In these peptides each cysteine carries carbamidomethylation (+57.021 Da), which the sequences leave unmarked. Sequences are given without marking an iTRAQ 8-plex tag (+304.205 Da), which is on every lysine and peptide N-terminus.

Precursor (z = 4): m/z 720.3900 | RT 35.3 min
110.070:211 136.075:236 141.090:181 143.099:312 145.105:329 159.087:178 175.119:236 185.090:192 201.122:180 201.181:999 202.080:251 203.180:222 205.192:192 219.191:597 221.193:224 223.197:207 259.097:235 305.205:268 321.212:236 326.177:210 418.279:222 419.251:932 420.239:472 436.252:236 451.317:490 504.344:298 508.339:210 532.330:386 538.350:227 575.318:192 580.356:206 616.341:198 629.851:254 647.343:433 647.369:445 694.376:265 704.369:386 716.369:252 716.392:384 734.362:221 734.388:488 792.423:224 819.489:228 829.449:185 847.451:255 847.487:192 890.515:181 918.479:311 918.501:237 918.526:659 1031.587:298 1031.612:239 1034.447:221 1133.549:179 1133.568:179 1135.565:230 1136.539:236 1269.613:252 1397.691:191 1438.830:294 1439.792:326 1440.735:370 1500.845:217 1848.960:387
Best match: NINSLALFSNIEVNPRPDEK
Confidence: 0.90
Error: -17.4 ppm | Share of listed intensity explained: 26% | Measured neutral mass: 2877.531 Da | Stretches of unproven order: N3-L7, F8-N10, V13-R16, P17-D18
Explained peaks:
* 451.32 = y_1
* 580.36 = y_2
* 792.42 = y_4
* 629.85 = y_8++
* 420.24 = y_8+++
* 694.38 = y_9++
* 1500.85 = y_10
* 1848.96 = y_13
* 419.25 = b_1
* 532.33 = b_2
* 716.39 = b_4-NH3
* 829.45 = b_5-NH3
* 504.34 = a_2
* 1439.79 = precursor++

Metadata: In terms of species, the sample is from Arachis hypogaea. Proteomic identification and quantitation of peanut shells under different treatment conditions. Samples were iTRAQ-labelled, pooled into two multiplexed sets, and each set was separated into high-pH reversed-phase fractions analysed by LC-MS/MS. Conditions of this sample: run type: fraction series; material: shell; extract: high-pH reversed-phase peptide fraction; itraq channels: mixed treatment conditions. Proteins were subjected to digestion with trypsin. The instrument in this experiment was TripleTOF 5600.